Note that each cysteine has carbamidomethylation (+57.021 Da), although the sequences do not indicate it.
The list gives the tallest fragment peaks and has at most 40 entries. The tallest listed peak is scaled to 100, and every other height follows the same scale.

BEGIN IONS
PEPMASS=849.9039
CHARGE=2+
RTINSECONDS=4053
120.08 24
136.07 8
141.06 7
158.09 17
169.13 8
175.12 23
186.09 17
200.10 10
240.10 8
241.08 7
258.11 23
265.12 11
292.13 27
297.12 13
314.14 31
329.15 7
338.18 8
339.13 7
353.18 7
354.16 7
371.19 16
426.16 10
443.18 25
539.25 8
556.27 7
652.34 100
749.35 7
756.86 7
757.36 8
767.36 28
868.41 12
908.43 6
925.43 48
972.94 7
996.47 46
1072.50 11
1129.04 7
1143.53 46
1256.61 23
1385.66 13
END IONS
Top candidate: NAQELFAGTN(deam)GSGLYR
Chance of being right: 0.99
Chemical formula: C73H111N21O26
Monoisotopic mass: 1697.8009 Da
Intensity explained: 83%
Bonds covered: 11 of 15
Organism: Nitrospira moscoviensis
Identified fragments: 652.34 -> y6, 925.43 -> y9, 996.47 -> y10, 1143.53 -> y11, 314.14 -> b3, 767.36 -> y7, 443.18 -> b4, 120.08 -> imm. F, 258.11 -> int. QE, 175.12 -> y1, 1256.61 -> y12, 158.09 -> a2, 186.09 -> b2, 371.19 -> int. QEL, 297.12 -> b3-NH3, 1385.66 -> y13, 868.41 -> y8, 200.10 -> int. AQ, 426.16 -> b4-NH3, 757.36 -> y14++, 136.07 -> imm. Y, 539.25 -> b5-NH3, 338.18 -> y2, 240.10 -> int. QE-H2O, 353.18 -> int. QEL-H2O, 556.27 -> b5, 749.35 -> y7-H2O

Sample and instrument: This one is from Nitrospira moscoviensis. Sample details: run type: fraction series; strain: M-1; genome: NZ_CP011801.1; material: cells; medium: NOB mineral salts medium with nitrite; setting: membrane bioreactor, steady state; extract: soluble protein fraction, high pH reversed-phase fractionated; fraction: high pH fraction 4. Peptides were generated by digestion with trypsin. The mass spectrometer was Q Exactive.